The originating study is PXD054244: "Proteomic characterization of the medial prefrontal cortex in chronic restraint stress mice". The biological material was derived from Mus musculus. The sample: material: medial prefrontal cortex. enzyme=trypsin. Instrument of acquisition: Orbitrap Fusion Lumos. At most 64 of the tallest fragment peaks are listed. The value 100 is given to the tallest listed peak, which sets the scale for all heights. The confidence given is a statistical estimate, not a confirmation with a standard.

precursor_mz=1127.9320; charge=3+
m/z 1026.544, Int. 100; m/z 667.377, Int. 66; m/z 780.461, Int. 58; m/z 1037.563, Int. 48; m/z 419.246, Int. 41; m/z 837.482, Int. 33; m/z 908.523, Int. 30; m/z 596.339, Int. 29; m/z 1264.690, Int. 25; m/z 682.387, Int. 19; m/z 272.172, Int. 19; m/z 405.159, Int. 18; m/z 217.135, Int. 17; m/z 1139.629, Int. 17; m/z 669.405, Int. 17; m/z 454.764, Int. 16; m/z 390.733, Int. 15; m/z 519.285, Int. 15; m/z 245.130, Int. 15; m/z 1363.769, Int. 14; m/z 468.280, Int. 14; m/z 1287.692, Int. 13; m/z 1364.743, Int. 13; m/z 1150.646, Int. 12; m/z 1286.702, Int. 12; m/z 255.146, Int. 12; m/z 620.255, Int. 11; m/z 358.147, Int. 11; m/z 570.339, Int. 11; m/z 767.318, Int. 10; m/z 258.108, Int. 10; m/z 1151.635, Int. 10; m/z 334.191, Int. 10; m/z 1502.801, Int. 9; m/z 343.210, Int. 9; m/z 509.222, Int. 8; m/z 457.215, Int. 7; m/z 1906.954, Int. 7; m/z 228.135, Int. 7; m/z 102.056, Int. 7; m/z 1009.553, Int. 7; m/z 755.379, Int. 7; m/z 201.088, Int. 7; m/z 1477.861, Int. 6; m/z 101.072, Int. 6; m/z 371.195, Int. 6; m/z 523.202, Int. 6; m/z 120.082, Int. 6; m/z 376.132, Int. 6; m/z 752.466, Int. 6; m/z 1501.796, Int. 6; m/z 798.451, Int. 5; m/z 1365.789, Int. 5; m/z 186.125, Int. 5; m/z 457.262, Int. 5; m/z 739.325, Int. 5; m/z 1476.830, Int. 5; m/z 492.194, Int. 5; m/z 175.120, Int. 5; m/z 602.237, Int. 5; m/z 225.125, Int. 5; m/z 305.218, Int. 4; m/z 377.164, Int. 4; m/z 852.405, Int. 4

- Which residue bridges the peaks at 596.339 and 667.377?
  Observed 71.038, residue mass 71.037, matched to alanine (A).

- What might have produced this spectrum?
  {"(tmtpro)-YQALGAELNVLPFC(cam)SQFIPMEVINAPR": "99%"}

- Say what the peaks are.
  1026.544: y9; 667.377: b3; 780.461: b4; 1037.563: b7; 837.482: b5; 908.523: b6; 596.339: b2; 1264.690: b9; 272.172: y2; 405.159: int PFC(cam); 217.135: int PF-CO; 1139.629: y10; 669.405: y6; 245.130: int PF; 1363.769: b10; 468.280: b1; 1150.646: b8; 1286.702: y11; 255.146: y2-NH3; 620.255: int PFC(cam)SQ; 358.147: int PME; 570.339: y5; 767.318: int PFC(cam)SQF; 258.108: int GAE; 1502.801: y13 isotope; 343.210: y3; 457.215: int PMEV; 228.135: int LN; 102.056: imm. E; 201.088: int AE; 101.072: imm. Q; 371.195: int LGAE; 523.202: int FC(cam)SQ; 120.082: imm. F; 376.132: int C(cam)SQ; 752.466: a4; 1501.796: y13; 798.451: y7; 492.194: int PFC(cam)S; 175.120: y1; 305.218: tag ion

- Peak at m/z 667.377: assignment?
  At m/z 667.377: b3, corresponding to the first 3 residues (YQA), charge 1+.